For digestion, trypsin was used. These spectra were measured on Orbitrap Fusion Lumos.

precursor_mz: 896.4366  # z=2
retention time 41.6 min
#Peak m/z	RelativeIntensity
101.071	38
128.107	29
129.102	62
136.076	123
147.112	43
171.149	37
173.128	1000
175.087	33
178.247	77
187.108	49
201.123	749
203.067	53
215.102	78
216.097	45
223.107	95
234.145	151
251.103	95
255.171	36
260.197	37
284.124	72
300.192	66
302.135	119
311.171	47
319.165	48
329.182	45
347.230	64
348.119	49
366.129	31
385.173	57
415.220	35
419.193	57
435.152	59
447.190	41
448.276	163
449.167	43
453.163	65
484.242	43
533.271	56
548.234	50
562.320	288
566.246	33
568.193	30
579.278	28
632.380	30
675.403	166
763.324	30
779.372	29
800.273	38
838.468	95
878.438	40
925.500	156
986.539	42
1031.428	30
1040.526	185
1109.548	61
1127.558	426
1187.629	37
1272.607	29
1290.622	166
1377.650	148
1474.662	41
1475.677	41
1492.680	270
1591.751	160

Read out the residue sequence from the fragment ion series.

The 2+ precursor at m/z 896.4366 corresponds to a neutral mass of 1790.859 Da.

From the C-terminus, the y series, with water plus one proton (19.018) as its origin:
y1 147.112: +128.094 = K
y2 234.145: +87.033 = S
y3 347.230: +113.085 = L/I
y4 448.276: +101.046 = T
y5 562.320: +114.044 = N
y6 675.403: +113.083 = L/I
y7 838.468: +163.065 = Y
y8 925.500: +87.032 = S
y9 1040.526: +115.026 = D
y10 1127.558: +87.032 = S
y11 1290.622: +163.064 = Y
y12 1377.650: +87.028 = S
y13 1492.680: +115.030 = perhaps D
y14 1591.751: +99.071 = V
How far from the last y ion to MH+? 200.11 = a gap that may be L/I + S, or T + V (this step gives no order)

From the N-terminus, the b series, with one proton (1.007) as its origin:
b2 201.123: +200.116 = a gap that may be L/I + S, or T + V (this step gives no order)
b3 300.192: +99.069 = V
b4 415.220: +115.028 = perhaps D

Partial sequence: [200.116]V[115.028]SYSDSYLNTLSK. L is written for L/I.

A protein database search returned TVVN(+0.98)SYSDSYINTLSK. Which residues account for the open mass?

The gap of 200.116 is TV, calculated 200.116.
The gap of 115.028 is N(+0.98), calculated 115.027.
Total: 1790.857 Da calculated, 1790.859 Da from the precursor.

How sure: 99%
Matched peaks: y1-H2O 129.10, Y immonium 136.08, y1 147.11, a2 173.13, internal VN(+0.98)-CO 187.11, b2 201.12, internal N(+0.98)S 203.07, internal VN(+0.98) 215.10, internal NT 216.10, internal SY-CO 223.11, y2 234.15, internal SY 251.10, internal VN(+0.98)S-H2O 284.12, b3 300.19, internal VN(+0.98)S 302.14, internal INT-H2O 311.17, internal INT 329.18, y3 347.23, internal N(+0.98)SY-H2O 348.12, internal N(+0.98)SY 366.13, b4 415.22, y4 448.28, internal N(+0.98)SYS 453.16, b5-H2O 484.24, y5 562.32, y6 675.40, y7 838.47, y8 925.50, y9 1040.53, y10-H2O 1109.55, y10 1127.56, y11-H2O 1272.61, y11 1290.62, y12 1377.65, y13-H2O 1474.66, y13-H2O+i 1475.68, y13 1492.68, y14 1591.75